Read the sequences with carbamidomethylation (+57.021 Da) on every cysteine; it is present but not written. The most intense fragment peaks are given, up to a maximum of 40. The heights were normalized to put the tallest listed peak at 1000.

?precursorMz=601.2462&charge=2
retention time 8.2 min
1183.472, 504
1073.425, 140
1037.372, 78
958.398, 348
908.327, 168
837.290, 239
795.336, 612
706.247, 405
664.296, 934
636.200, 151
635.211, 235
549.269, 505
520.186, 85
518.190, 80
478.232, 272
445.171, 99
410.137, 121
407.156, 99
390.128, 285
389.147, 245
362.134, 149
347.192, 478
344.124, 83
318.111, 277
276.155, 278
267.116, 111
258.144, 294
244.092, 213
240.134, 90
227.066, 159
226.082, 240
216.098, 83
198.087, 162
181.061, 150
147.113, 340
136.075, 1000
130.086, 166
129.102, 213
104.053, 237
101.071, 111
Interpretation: QDYMDAMAEK
Assignment confidence: 0.99
Other candidates: none found
Modifications: none | Chemical formula: C49H76N12O19S2 | Mass error: -1.1 ppm | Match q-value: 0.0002 | Observed mass: 1200.478 Da
Assignments:
147.113  y1
276.155  y2
347.192  y3
478.232  y4
549.269  y5
664.296  y6
795.336  y7
958.398  y8
1073.425  y9
244.092  b2
407.156  b3
129.102  y1-H2O
130.086  y1-NH3
258.144  y2-H2O
226.082  b2-H2O
227.066  b2-NH3
389.147  b3-H2O
390.128  b3-NH3
520.186  b4-H2O
635.211  b5-H2O
636.200  b5-NH3
706.247  b6-H2O
837.290  b7-H2O
908.327  b8-H2O
1037.372  b9-H2O
101.071  a1
216.098  a2
318.111  internal-MDA
410.137  internal-DYM
104.053  immonium M
136.075  immonium Y

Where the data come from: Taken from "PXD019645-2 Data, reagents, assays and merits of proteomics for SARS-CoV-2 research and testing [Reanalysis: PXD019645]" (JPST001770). Digestion enzyme: trypsin. Acquisition was done on Orbitrap Fusion Lumos.